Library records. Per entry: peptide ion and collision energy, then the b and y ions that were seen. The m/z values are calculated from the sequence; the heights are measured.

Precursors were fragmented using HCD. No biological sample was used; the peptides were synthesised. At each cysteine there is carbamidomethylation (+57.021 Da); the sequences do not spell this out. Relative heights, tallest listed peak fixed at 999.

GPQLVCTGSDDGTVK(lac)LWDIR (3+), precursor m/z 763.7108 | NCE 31
175.119 345 y1+
283.140 198 b3+
288.203 999 y2+
351.700 17 y5++
396.224 236 b4+
403.230 221 y3+
451.758 120 y6++
495.293 157 b5+
501.293 33 y7++
589.309 372 y4+
655.323 44 b6+
702.393 408 y5+
817.905 3 y14++
900.424 5 b9+
902.509 523 y6+
1001.578 199 y7+
1058.007 3 b19++
1102.625 35 y8+
1130.478 5 b11+
1159.647 9 y9+
1274.674 19 y10+
1389.701 4 y11+
1533.754 19 y13+

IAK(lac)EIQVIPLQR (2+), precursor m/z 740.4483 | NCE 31
175.119 234 y1+
185.128 55 b2+
303.178 49 y2+
385.245 372 b3+
416.262 33 y3+
483.808 4 y8++
513.314 999 y4+
514.287 529 b4+
626.398 416 y5+
725.467 348 y6+
755.430 76 b6+
853.525 555 y7+
966.609 430 y8+
1064.635 2 b9+
1095.652 338 y9+
1295.768 40 y10+
1366.805 6 y11+

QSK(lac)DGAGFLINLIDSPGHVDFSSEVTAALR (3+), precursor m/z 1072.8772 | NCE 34
175.119 519 y1+
216.098 80 b2+
288.203 114 y2+
359.240 68 y3+
416.214 138 b3+
531.325 106 y5+
630.393 173 y6+
716.365 120 y13++
759.436 93 y7+
793.402 346 y15++
836.918 458 y16++
846.468 163 y8+
863.389 76 b8+
894.432 125 y17++
933.500 318 y9+
950.974 168 y18++
1007.516 160 y19++
1064.537 999 y20++
1080.568 462 y10+
1121.079 313 y21++
1177.621 133 y22++
1195.595 803 y11+
1251.155 87 y23++
1279.666 193 y24++
1294.664 474 y12+
1343.695 128 y26++
1401.209 101 y27++
1431.723 128 y13+
1488.744 216 y14+
1585.797 691 y15+
1672.829 219 y16+
1787.856 359 y17+
1900.940 104 y18+

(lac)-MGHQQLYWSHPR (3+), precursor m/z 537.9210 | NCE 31
175.119 606 y1+
204.069 42 b1+
205.119 85 y3++
248.635 20 y4++
272.172 589 y2+
327.637 57 b5++
341.675 115 y5++
384.179 56 b6++
398.149 96 b3+
409.231 327 y3+
496.263 999 y4+
526.208 254 b4+
607.807 32 y9++
654.266 563 b5+
682.342 979 y5+
704.847 21 y11++
719.322 14 b11++
767.350 490 b6+
845.405 281 y6+
930.414 160 b7+
958.489 44 y7+
1086.548 105 y8+
1203.525 18 b9+
1214.607 22 y9+

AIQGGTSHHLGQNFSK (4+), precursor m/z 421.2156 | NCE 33
147.113 538 y1+
185.128 331 b2+
234.145 561 y2+
381.213 244 y3+
438.218 316 y12+++
465.743 215 y8++
495.256 272 y4+
577.789 241 y10++
680.336 999 y6+
685.334 280 y13++
793.420 525 y7+
930.479 284 y8+

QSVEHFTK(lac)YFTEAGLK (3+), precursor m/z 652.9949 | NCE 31
147.113 378 y1+
159.113 10 y3++
216.098 71 b2+
260.197 169 y2+
291.138 16 b5++
309.676 24 y6++
317.218 268 y3+
364.672 9 b6++
383.211 140 y7++
388.255 419 y4+
464.742 12 y8++
515.254 11 b8++
517.298 308 y5+
581.268 65 b5+
615.324 63 y10++
618.346 884 y6+
688.858 6 y11++
728.336 27 b6+
757.388 105 y12++
765.414 999 y7+
785.365 113 b12++
821.909 76 y13++
829.384 318 b7+
871.443 109 y14++
914.959 66 y15++
928.477 744 y8+
1029.500 38 b8+
1128.594 140 y9+
1192.563 19 b9+
1229.641 151 y10+
1339.632 11 b10+
1376.710 50 y11+
1513.769 3 y12+
1642.811 4 y13+

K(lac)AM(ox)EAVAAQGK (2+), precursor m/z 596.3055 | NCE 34
147.113 382 y1+
204.134 514 y2+
272.160 832 b2+
287.171 91 y6++
332.193 399 y3+
403.230 597 y4+
419.196 451 b3+
474.267 999 y5+
548.238 239 b4+
573.336 659 y6+
619.276 329 b5+
644.373 667 y7+
718.344 182 b6+
773.415 617 y8+
789.381 345 b7+
920.451 730 y9+
991.488 508 y10+

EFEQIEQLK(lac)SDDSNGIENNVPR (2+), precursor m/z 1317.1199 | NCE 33
175.119 229 y1+
272.172 700 y2+
277.118 224 b2+
371.240 147 y3+
406.161 95 b3+
485.283 90 y4+
534.219 282 b4+
599.326 423 y5+
647.304 198 b5+
728.369 296 y6+
776.346 69 b6+
898.474 255 y8+
904.405 83 b7+
1012.517 158 y9+
1017.489 80 b8+
1099.549 496 y10+
1214.576 291 y11+
1329.603 291 y12+
1416.635 999 y13+
1616.751 676 y14+
1729.835 298 y15+
1857.894 117 y16+
1986.936 154 y17+

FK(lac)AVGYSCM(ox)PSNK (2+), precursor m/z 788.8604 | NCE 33
147.113 205 y1+
261.156 79 y2+
348.188 999 y3+
348.192 999 b2+
413.211 89 b7++
419.229 975 b3+
445.241 678 y4+
518.297 64 b4+
575.319 23 b5+
592.276 80 y5+
1059.423 115 y9+

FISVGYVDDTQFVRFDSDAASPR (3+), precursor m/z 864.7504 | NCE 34
175.119 908 y1+
272.172 999 y2+
348.192 144 b3+
856.405 197 y15++
1044.985 151 y18++
1073.495 653 y19++
1121.533 199 y10+
1166.546 155 y21++

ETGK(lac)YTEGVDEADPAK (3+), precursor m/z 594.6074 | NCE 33
147.113 421 y1+
218.150 166 y2+
231.098 26 b2+
315.203 999 y3+
501.267 178 y5+
630.309 334 y6+
745.336 472 y7+
844.405 66 y8+

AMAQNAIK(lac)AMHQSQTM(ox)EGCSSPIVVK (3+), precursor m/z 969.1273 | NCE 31
147.113 383 y1+
173.128 88 y3++
203.085 999 b2+
246.181 401 y2+
274.122 384 b3+
278.197 20 y5++
345.250 324 y3+
402.181 119 b4+
458.334 18 y4+
516.224 226 b5+
555.386 710 y5+
587.261 203 b6+
620.302 11 b11++
642.419 112 y6+
700.345 121 b7+
726.347 18 y13++
729.451 132 y7+
833.892 19 y15++
946.503 83 y9+
1003.461 8 y18++
1008.950 38 b18++
1088.966 36 b19++
1222.581 87 y11+
1367.656 5 b12+
1454.688 10 b13+
1582.746 14 b14+

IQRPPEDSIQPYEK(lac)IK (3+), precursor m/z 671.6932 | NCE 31
147.113 133 y1+
242.150 223 b2+
260.197 67 y2+
296.682 3 b5++
361.203 3 b6++
376.713 20 y5++
398.251 166 b3+
418.717 38 b7++
425.239 208 y6++
460.313 93 y3+
462.233 300 b8++
489.269 5 y7++
495.304 12 b4+
518.775 55 b9++
582.804 76 b10++
589.327 8 y9++
589.356 85 y4+
592.357 1 b5+
631.330 16 b11++
711.362 41 y11++
721.399 64 b6+
752.419 94 y5+
777.383 4 b13++
808.414 20 y13++
836.426 156 b7+
849.472 999 y6+
923.458 430 b8+
950.494 23 y15++
977.530 59 y7+
1036.542 255 b9+
1090.614 11 y8+
1164.601 119 b10+
1615.821 8 y13+

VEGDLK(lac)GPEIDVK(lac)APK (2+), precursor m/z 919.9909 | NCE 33
147.113 72 y1+
229.118 244 b2+
244.166 315 y2+
286.140 99 b3+
315.203 139 y3+
401.167 254 b4+
514.251 67 b5+
515.319 167 y4+
534.800 37 y9++
614.387 165 y5+
663.369 20 y11++
714.367 74 b6+
729.414 129 y6+
771.388 34 b7+
842.498 73 y7+
971.541 27 y8+
1068.594 322 y9+
1110.568 16 b10+
1125.615 999 y10+
1325.731 251 y11+
1438.815 35 y12+
1610.864 30 y14+